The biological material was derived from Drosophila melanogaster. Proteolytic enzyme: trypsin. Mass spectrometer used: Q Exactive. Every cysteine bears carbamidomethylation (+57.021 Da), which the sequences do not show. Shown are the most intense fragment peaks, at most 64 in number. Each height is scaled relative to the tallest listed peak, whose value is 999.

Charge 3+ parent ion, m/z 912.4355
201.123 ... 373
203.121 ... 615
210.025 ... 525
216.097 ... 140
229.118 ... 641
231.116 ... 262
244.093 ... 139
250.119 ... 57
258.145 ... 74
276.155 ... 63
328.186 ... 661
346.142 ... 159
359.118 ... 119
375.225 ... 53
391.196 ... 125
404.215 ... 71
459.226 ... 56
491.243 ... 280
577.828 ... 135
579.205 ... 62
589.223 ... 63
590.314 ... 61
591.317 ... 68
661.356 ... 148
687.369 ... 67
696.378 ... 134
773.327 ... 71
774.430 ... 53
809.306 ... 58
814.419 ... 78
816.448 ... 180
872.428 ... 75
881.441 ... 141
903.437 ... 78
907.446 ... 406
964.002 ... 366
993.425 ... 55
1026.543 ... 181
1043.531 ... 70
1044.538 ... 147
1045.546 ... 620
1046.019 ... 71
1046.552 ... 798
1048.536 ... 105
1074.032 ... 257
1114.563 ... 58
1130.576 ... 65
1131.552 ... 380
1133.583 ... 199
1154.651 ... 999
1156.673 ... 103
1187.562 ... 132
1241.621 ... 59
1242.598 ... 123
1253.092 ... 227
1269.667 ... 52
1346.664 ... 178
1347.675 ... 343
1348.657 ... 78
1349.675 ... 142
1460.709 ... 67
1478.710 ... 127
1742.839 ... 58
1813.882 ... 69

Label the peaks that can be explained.
276.155  y2
375.225  y3
816.448  y7
1154.651  y10
577.828  y10++
1269.667  y11
814.419  y14++
1742.839  y15
1813.882  y16
907.446  y16++
964.002  y17++
1074.032  y19++
1131.552  y20++
1253.092  y22++
231.116  b2
346.142  b3
589.223  b5
809.306  b7
993.425  b9
258.145  y2-H2O
203.121  a2
328.186  EVV internal
359.118  DQD internal

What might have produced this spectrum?
1. VMDQDGYIADETQDPQLGREVVEK, probability 0.99

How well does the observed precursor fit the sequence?
The computed m/z is 912.4325; the error is therefore +3.3 ppm.

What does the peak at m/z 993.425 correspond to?
That peak, m/z 993.425, is b9: the first 9 residues (VMDQDGYIA), charge 1+.

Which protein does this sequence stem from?
2-oxoisovalerate dehydrogenase subunit alpha (Bckdha, Q9VHB8), residues 73 to 96.

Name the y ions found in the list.
y2, y3, y7, y10, y11, y14, y15, y16, y17, y19, y20 and y22.